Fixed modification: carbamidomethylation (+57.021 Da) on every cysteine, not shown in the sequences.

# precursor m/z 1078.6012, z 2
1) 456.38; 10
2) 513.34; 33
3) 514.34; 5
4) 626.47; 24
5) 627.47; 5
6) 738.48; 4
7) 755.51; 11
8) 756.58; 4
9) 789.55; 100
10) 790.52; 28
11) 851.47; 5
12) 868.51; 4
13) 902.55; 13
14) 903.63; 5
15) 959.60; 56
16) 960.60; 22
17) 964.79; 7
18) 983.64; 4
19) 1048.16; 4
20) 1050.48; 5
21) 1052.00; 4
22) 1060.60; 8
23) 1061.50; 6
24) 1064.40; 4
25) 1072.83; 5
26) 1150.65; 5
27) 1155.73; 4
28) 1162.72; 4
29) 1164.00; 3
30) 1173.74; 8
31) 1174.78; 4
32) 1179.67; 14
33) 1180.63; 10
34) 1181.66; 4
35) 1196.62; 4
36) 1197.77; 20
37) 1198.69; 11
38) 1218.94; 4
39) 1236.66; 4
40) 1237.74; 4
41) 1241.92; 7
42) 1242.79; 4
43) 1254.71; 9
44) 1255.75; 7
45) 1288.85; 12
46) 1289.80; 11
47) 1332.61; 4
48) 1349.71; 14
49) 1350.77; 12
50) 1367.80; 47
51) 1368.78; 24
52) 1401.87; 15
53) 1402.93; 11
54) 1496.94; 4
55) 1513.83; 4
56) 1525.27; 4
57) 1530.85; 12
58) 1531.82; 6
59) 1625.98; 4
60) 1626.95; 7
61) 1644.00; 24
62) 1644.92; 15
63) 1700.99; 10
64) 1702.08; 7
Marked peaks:
y4	456.38
y5 +G	513.34
y6 +L	626.47
y7 +Y	789.55
y8 +I	902.55
y9 +G	959.60
y10 +L	1072.83
y11 +T	1173.74
y12 +D	1288.85
y13 +L	1401.87
y18 2+	964.79
b7	755.51
b8 +L	868.51
b9 +D	983.64
b11 +TL	1197.77
b12 +G	1254.71
b13 +I	1367.80
b14 +Y	1530.85
b15 +L	1644.00
b16 +G	1700.99
y11-H2O	1155.73
y14-H2O	1496.94
b7-NH3	738.48
b8-NH3	851.47
b11-H2O	1179.67
b12-H2O	1236.66
b12-NH3	1237.74
b13-H2O	1349.71
b14-NH3	1513.83
b15-H2O	1625.98
b15-NH3	1626.95
y5 isotope	514.34
y6 isotope	627.47
b7 isotope	756.58
y7 isotope	790.52
y8 isotope	903.63
y9 isotope	960.60
y11 isotope	1174.78
b11-H2O isotope	1180.63
b11 isotope	1198.69
b12 isotope	1255.75
y12 isotope	1289.80
b13 isotope	1368.78
y13 isotope	1402.93
b14 isotope	1531.82
b15 isotope	1644.92
b16 isotope	1702.08
Hits:
#1 DILGENILDTLGIYLGPLAR (0.99)
Modified residues: none; Elemental formula: C98H162N24O30; Backbone bonds with an ion: 11 of 19; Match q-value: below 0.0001; Observed mass: 2155.188 Da

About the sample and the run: Taxon: Magallana gigas. Gill mitochondria isolated; total proteins separated by 1D PAGE and in-gel trypsin digested (LTQ Orbitrap Classic), or phosphoproteins enriched with Pro-Q Diamond, short 1D PAGE cleanup, in-gel digestion, StageTips; C18 nanoLC, data-dependent CID MS/MS on LTQ Orbitrap Velos. Sample conditions: material: gill mitochondria; extract: phosphoprotein-enriched mitochondrial proteins. Enzymatic digestion was performed using trypsin. Fragment m/z values are accurate only to about 0.5.